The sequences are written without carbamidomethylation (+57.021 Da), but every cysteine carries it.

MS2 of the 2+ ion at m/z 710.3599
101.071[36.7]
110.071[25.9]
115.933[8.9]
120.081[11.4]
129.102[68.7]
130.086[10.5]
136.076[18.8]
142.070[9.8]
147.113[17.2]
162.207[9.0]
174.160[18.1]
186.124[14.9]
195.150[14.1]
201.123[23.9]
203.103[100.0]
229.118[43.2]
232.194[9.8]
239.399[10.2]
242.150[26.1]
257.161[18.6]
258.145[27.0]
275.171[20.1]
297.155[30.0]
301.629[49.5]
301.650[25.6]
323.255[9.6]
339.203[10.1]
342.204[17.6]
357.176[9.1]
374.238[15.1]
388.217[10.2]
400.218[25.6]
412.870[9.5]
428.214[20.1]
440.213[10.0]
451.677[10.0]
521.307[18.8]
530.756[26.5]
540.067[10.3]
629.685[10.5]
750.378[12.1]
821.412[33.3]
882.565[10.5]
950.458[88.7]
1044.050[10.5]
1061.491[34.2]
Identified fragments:
147.113 y1 +K
275.171 y2 +Q
374.238 y3 +V
521.307 y4 +F
750.378 y6 +ND
821.412 y7 +A
950.458 y8 +E
229.118 b2 +LD
342.204 b3 +L
129.102 y1-18
130.086 y1-17
257.161 y2-18
258.145 y2-17
1061.491 y9-17
530.756 y9-18^2+
201.123 a2
357.176 int DLQ
101.071 immonium Q
120.081 immonium F
Best candidate: LDLQEANDFVQK, probability 0.99
Modifications: none
Calculated mass: 1418.7042 Da
Explained intensity: 51%
Bond coverage: 9 of 11
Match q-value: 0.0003
Precursor neutral mass: 1418.705 Da
Order not shown by the fragments: L1-D2, N7-D8

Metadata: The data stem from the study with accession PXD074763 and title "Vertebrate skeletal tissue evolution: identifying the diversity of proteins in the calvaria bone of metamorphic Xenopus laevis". The sample originates from Xenopus laevis. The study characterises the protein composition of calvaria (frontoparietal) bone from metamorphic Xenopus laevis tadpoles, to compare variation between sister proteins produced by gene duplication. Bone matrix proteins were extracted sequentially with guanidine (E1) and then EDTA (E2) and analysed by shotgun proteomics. Conditions of this sample: material: calvaria bone (frontoparietal); time: stage NF60 (metamorphic tadpole). Protein digestion was performed with trypsin. Data were collected on Q Exactive HF-X. Fragments with a clear isotope pattern were recalculated as singly charged ions.